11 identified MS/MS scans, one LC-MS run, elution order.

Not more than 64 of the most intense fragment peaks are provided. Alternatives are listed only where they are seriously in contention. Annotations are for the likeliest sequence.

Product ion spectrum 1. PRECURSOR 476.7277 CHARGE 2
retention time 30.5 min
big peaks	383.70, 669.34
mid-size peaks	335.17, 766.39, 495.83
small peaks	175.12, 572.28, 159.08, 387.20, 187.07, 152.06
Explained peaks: y1 +R = 175.12 | y3 +PD = 387.20 | y5 +AN = 572.28 | y6 +P = 669.34 | y6^2+ = 335.17 | y7 +P = 766.39 | y7^2+ = 383.70 | b2 +GE = 187.07 | a2 = 159.08
Call: GEPPANPDR - almost certain
Mods: none
Molecular formula: C39H61N13O15
Explained intensity: 91%
Taxon: Ruegeria pomeroyi
Order not fixed by the main ion series: G1-E2, A5-N6, P7-D8

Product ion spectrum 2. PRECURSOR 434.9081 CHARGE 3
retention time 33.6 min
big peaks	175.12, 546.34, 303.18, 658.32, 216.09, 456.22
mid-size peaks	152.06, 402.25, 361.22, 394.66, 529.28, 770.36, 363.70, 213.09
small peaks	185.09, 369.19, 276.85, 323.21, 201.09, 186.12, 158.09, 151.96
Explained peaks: y1 +R = 175.12 | y3 +SV = 361.22 | y5 +GK = 546.34 | y6^2+ +V = 323.21 | b5 = 529.28 | b6 +E = 658.32 | y1-NH3 = 158.09 | int(GK) = 186.12
Call: RVGESEVGKSVR - highly likely
Mods: none
Molecular formula: C53H95N19O19
Explained intensity: 47%
Taxon: Ruegeria pomeroyi
Order not fixed by the main ion series: R1-S5, G8-K9, S10-V11

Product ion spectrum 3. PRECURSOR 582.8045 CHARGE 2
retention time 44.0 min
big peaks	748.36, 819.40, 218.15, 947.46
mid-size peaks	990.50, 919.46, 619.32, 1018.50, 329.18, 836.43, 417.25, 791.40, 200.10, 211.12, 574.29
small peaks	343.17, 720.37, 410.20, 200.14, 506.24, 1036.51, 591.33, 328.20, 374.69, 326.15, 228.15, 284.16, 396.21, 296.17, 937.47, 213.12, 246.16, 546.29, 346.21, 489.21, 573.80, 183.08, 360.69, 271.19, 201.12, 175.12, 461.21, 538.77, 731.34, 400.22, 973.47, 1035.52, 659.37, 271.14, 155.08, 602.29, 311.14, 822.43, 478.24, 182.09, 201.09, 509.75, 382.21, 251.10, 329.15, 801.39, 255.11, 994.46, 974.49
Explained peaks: y2 +AK = 218.15 | y3 +Q = 346.21 | y4 +A = 417.25 | y5 +E = 546.29 | y6 +L = 659.37 | y7 +Y = 822.43 | y8 +D = 937.47 | b2 +AR = 228.15 | b3 +D = 343.17 | b4 +Y = 506.24 | b5 +L = 619.32 | b6 +E = 748.36 | b6^2+ = 374.69 | b7 +A = 819.40 | b7^2+ = 410.20 | b8 +Q = 947.46 | b9 +A = 1018.50 | b9^2+ = 509.75 | y2-H2O = 200.14 | y2-NH3 = 201.12 | y3-H2O = 328.20 | y3-NH3 = 329.18 | y4-NH3 = 400.22 | y9-NH3^2+ = 538.77 | b2-NH3 = 211.12 | b3-NH3 = 326.15 | b4-NH3 = 489.21 | b5-NH3 = 602.29 | b6-NH3 = 731.34 | b7-H2O = 801.39 | a4 = 478.24 | a5 = 591.33 | a6 = 720.37 | a7 = 791.40 | a8 = 919.46 | a9 = 990.50 | p-H2O^2+ = 573.80 | p-NH3^2+ = 574.29 | int(EA-H2O) = 183.08 | int(AQ) = 200.10 | int(EA) = 201.09 | int(AQA) = 271.14 | int(EAQ-H2O) = 311.14 | int(EAQ) = 329.15
Call: ARDYLEAQAK - almost certain
Mods: none
Molecular formula: C50H81N15O17
Explained intensity: 86%
Taxon: Ruegeria pomeroyi
Order not fixed by the main ion series: A1-R2

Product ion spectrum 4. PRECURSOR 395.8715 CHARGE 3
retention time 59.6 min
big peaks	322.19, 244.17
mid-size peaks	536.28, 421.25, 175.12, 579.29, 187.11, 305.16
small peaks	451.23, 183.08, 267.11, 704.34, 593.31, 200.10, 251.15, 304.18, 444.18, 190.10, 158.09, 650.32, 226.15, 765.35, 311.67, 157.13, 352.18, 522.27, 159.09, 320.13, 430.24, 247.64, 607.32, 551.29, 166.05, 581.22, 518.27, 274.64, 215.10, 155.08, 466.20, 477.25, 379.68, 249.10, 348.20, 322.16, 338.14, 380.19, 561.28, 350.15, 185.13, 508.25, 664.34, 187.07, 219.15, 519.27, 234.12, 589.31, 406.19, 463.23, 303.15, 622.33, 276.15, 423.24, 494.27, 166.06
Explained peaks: y1 +R = 175.12 | y3 +VF = 421.25 | y4 +D = 536.28 | y5 +A = 607.32 | y6 +G = 664.34 | b2 +AL = 185.13 | b3 +H = 322.19 | b4 +E = 451.23 | b5 +A = 522.27 | b6 +G = 579.29 | b7 +A = 650.32 | b8 +D = 765.35 | y1-NH3 = 158.09 | y2-NH3 = 305.16 | y4-H2O = 518.27 | y5-H2O = 589.31 | b3-H2O = 304.18 | b6-H2O = 561.28 | a2 = 157.13 | a4 = 423.24 | a5 = 494.27 | a6 = 551.29 | a7 = 622.33 | p^2+ = 593.31 | int(AD) = 187.07 | int(DV-CO) = 187.11 | int(AGA) = 200.10 | int(DV) = 215.10 | int(HE-H2O) = 249.10 | int(LH) = 251.15 | int(HE) = 267.11 | int(HEA-H2O) = 320.13 | int(HEA) = 338.14 | int(LHE) = 380.19
Call: ALHEAGADVFR - almost certain
Mods: none
Molecular formula: C52H80N16O16
Explained intensity: 69%
Taxon: Ruegeria pomeroyi
Order not fixed by the main ion series: A1-L2, V9-F10

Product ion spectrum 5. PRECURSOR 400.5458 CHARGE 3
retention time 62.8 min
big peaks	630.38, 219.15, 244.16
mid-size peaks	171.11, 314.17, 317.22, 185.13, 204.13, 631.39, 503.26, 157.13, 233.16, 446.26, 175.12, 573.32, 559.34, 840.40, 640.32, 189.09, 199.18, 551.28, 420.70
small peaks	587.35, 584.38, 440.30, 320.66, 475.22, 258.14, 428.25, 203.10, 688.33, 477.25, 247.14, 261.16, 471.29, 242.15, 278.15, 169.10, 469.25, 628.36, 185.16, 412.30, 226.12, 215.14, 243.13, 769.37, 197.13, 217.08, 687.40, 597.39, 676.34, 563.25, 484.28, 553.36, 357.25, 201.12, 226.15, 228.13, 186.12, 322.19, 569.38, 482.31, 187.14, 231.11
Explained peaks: y2 +MK = 278.15 | y5 +GPA = 503.26 | y6 +H = 640.32 | y6^2+ = 320.66 | y7 +E = 769.37 | y8 +A = 840.40 | y8^2+ = 420.70 | y9^2+ +L = 477.25 | b2 +VF = 247.14 | a2 = 219.15
Call: VFLAEHGPAMK - almost certain
Mods: none
Molecular formula: C55H86N14O14S
Explained intensity: 17%
Taxon: Ruegeria pomeroyi
Order not fixed by the main ion series: V1-F2, G7-A9, M10-K11

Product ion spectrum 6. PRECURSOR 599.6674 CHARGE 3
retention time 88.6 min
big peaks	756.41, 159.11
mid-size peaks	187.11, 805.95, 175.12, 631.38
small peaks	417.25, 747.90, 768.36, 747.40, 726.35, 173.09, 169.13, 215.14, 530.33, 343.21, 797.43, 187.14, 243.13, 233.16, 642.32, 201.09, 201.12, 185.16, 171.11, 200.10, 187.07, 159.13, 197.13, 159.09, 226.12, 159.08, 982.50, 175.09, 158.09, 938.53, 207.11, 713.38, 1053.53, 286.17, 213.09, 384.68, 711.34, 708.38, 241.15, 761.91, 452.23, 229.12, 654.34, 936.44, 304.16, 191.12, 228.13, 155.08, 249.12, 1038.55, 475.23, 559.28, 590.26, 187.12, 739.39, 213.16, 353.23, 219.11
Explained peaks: y1 +R = 175.12 | y2 +E = 304.16 | y3 +L = 417.25 | y4 +I = 530.33 | y5 +T = 631.38 | y13^2+ = 756.41 | y14^2+ +V = 805.95 | b2 +SV = 187.11 | b3 +V = 286.17 | b10 = 1053.53 | y1-NH3 = 158.09 | y13-H2O^2+ = 747.40 | y13-NH3^2+ = 747.90 | y14-NH3^2+ = 797.43 | a2 = 159.11 | int(VP-CO) = 169.13 | int(GL) = 171.11 | int(LT-CO) = 187.14 | int(VP) = 197.13 | int(LT) = 215.14 | int(LE) = 243.13 | int(PVR) = 353.23 | int(PVRDEN) = 711.34
Call: SVVPVRDENGLTILER - almost certain
Mods: none
Molecular formula: C77H133N23O26
Explained intensity: 76%
Taxon: Ruegeria pomeroyi
Order not fixed by the main ion series: S1-V2, P4-G10

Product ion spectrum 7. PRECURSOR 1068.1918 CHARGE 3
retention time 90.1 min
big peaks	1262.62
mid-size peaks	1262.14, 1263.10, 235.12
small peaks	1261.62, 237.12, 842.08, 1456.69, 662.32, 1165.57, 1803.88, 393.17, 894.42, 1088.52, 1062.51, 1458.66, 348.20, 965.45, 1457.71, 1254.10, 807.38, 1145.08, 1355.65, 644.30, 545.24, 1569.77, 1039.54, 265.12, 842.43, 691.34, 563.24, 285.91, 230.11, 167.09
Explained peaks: y7 = 807.38 | y8 +S = 894.42 | y9 +A = 965.45 | y11 +SL = 1165.57 | y12 +P = 1262.62 | y14 +GH = 1456.69 | y15 +I = 1569.77 | y21^2+ = 1088.52 | y22^2+ +I = 1145.08 | y24^2+ +PH = 1262.14 | b2 +TY = 265.12 | b3 +Q = 393.17 | b11 = 1261.62 | b17 = 1803.88 | y13-H2O^2+ = 691.34 | b5-H2O = 563.24 | b6-H2O = 662.32 | a2 = 237.12 | p-NH3^3+ = 1062.51 | int(QT) = 230.11 | int(PH) = 235.12 | int(PHI) = 348.20
Call: TYQTSVPHIYATGDVIGHPSLASTSMQQGR - highly likely
Mods: none
Molecular formula: C138H216N40O46S
Explained intensity: 78%
Taxon: Ruegeria pomeroyi
Order not fixed by the main ion series: T1-Y2, T4-V6, P7-H8, Y10-A11, T12-V15, S20-L21, T24-R30

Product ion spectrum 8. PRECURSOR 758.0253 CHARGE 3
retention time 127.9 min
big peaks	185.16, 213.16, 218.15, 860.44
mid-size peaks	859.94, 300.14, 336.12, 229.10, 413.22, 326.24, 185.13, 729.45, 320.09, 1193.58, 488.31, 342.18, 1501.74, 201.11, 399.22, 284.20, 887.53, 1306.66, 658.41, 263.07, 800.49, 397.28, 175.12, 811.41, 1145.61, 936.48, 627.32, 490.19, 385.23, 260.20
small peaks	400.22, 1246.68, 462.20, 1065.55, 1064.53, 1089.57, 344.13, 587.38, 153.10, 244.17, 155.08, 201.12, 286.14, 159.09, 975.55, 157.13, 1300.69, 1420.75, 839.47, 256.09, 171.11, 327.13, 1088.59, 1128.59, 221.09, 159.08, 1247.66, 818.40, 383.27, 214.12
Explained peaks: y2 +AK = 218.15 | y7 = 818.40 | y9 +FV = 1064.53 | y10 +E = 1193.58 | y11 +I = 1306.66 | y14^2+ +MAI = 811.41 | y15^2+ +P = 859.94 | b2 +YG = 221.09 | b3 +D = 336.12 | y2-NH3 = 201.12 | b5-CH4SO = 490.19 | y15^2+ isotope = 860.44
Call: YGDM(+15.99)APMAIIEFVDRDVDAK - highly likely
Mods: oxidation on M4
Molecular formula: C99H154N24O33S2
Explained intensity: 25%
Taxon: Ruegeria pomeroyi
Order not fixed by the main ion series: Y1-G2, M4-A5, M7-I9, F12-V13, D14-D18, A19-K20
Likely co-fragmented peptide: LVIAVDPMLATGNSSAAAVDLLK/3 at m/z 757.09, with b2 = 213.16 | y2 = 260.20 | b3 = 326.24 | b4 = 397.28 | y4 = 488.31 | y5 = 587.38 | y6 = 658.41 | y7 = 729.45 | y8 = 800.49 | b8 = 839.47 | y11 = 1088.59 | y12 = 1145.61

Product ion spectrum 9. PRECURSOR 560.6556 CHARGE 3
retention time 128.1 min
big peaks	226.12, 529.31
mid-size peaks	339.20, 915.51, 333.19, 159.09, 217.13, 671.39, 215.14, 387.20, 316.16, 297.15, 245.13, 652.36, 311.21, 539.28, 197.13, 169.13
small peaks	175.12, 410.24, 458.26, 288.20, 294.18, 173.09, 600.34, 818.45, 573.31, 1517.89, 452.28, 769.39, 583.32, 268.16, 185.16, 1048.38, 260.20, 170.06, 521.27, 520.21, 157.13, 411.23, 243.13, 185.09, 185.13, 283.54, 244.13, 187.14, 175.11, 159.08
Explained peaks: y2 +WK = 333.19 | y4 +PV = 529.31 | y5 +A = 600.34 | y6 +A = 671.39 | y7 +F = 818.45 | y8 +P = 915.51 | y8^2+ = 458.26 | b2 +EI = 243.13 | b4 +AP = 411.23 | b5 +Q = 539.28 | b6 +I = 652.36 | y2-NH3 = 316.16 | y5-NH3 = 583.32 | b5-H2O = 521.27 | a2 = 215.14 | int(IA-CO) = 157.13 | int(PV-CO) = 169.13 | int(IA) = 185.13 | int(PV) = 197.13 | int(PF-CO) = 217.13 | int(PQ) = 226.12 | int(PF) = 245.13 | int(APV) = 268.16 | int(APQ) = 297.15 | int(PQI) = 339.20 | int(PFAA) = 387.20 | int(IAPQ) = 410.24 | int(PQIL) = 452.28 | Imm-W = 159.09
Call: EIAPQILPFAAPVWK - almost certain
Mods: none
Molecular formula: C83H126N18O19
Explained intensity: 84%
Taxon: Ruegeria pomeroyi
Order not fixed by the main ion series: E1-I2, A3-P4, P12-V13, W14-K15

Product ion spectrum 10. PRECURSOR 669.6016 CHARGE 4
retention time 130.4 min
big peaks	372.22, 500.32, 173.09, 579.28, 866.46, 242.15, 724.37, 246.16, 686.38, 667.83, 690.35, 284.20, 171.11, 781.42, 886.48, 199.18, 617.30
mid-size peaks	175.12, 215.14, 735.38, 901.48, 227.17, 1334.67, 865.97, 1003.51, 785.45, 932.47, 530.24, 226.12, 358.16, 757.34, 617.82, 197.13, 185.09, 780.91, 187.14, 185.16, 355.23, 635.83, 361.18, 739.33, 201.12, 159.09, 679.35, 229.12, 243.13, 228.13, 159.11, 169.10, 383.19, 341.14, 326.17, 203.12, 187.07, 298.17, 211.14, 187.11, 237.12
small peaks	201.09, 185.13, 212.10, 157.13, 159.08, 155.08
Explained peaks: y3 +PQK = 372.22 | y4 +K = 500.32 | y6 +AD = 686.38 | y7 +V = 785.45 | y8 +M(+15.99) = 932.47 | y9 +A = 1003.51 | y11^2+ +TE = 617.30 | y12 +T = 1334.67 | y12^2+ = 667.83 | y13^2+ +I = 724.37 | y14^2+ +L = 780.91 | y16^2+ +GL = 865.97 | y17^2+ +A = 901.48 | b2 +TA = 173.09 | b5 +LED = 530.24 | y4-NH3^2+ = 242.15 | y12-CH4SO^2+ = 635.83 | b2-H2O = 155.08 | b8-H2O = 757.34 | int(VAG) = 228.13 | int(GLL) = 284.20 | int(AGLL) = 355.23 | int(LED) = 358.16
Call: TALEDASSVAGLLITTEAM(+15.99)VADKPQK - almost certain
Mods: oxidation on M19
Molecular formula: C114H195N29O42S
Explained intensity: 46%
Taxon: Ruegeria pomeroyi
Order not fixed by the main ion series: T1-A2, L3-D5, A6-V9, G11-L12, T16-E17, A21-D22, P24-K26

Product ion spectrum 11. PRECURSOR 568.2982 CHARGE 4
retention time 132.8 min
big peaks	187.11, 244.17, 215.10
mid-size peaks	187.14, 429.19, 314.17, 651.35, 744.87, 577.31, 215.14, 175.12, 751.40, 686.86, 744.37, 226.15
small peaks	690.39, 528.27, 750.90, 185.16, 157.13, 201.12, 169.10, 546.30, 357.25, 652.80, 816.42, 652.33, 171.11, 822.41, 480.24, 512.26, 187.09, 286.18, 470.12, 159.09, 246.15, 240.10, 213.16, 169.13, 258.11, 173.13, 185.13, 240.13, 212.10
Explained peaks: y2 +PK = 244.17 | y3 +I = 357.25 | y11^2+ = 651.35 | y12^2+ +A = 686.86 | y13^2+ +Q = 750.90 | b2 +DV = 215.10 | b3 +V = 314.17 | b4 +D = 429.19 | b5 +V = 528.27 | y2-H2O = 226.15 | a2 = 187.11 | a3 = 286.18 | int(VL-CO) = 185.16 | int(VL) = 213.16 | int(EQ-H2O) = 240.10 | int(EQ) = 258.11 | y13^2+ isotope = 751.40
Call: DVVDVLEQAGDRLDQIM(+15.99)IPK - highly likely
Mods: oxidation on M17
Molecular formula: C97H164N26O34S
Explained intensity: 62%
Taxon: Ruegeria pomeroyi
Order not fixed by the main ion series: D1-V2, L6-E7, G10-M17, P19-K20

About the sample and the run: Species in the dataset: Alteromonas macleodii and Ruegeria pomeroyi DSS-3. Conditions of this sample: strain: DSS-3; material: cells; medium: acetate. The peptides come from proteins digested with trypsin. MS used: Orbitrap Fusion.